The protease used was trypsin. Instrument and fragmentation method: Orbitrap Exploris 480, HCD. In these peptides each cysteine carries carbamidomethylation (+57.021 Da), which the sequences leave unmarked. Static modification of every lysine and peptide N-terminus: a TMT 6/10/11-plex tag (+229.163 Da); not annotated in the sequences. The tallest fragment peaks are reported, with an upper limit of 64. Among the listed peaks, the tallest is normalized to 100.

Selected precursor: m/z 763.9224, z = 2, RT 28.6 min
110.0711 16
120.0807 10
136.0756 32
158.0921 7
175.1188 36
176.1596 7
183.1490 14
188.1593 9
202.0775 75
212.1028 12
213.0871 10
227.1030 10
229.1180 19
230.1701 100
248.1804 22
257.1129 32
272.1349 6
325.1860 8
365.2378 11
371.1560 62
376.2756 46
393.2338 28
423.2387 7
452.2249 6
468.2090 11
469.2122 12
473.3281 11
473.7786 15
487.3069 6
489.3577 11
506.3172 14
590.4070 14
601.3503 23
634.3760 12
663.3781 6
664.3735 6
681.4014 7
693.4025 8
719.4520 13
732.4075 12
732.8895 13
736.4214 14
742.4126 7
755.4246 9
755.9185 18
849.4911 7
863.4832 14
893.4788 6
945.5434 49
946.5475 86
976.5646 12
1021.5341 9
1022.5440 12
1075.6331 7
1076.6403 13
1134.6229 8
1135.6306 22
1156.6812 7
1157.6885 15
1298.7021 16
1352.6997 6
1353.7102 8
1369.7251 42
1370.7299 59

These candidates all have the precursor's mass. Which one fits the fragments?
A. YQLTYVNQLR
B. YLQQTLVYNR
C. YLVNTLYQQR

YLQQTLVYNR, listed as B.

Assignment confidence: probable, 90%
Assignments: 136.0756 -> immonium Y | 158.0921 -> y1-NH3 | 175.1188 -> y1 | 230.1701 -> whole tag | 272.1349 -> y2-NH3 | 365.2378 -> a1 | 393.2338 -> b1 | 452.2249 -> y3 | 506.3172 -> b2 | 634.3760 -> b3 | 664.3735 -> y5 | 863.4832 -> b5 | 893.4788 -> y7 | 976.5646 -> b6 | 1021.5341 -> y8 | 1075.6331 -> b7 | 1134.6229 -> y9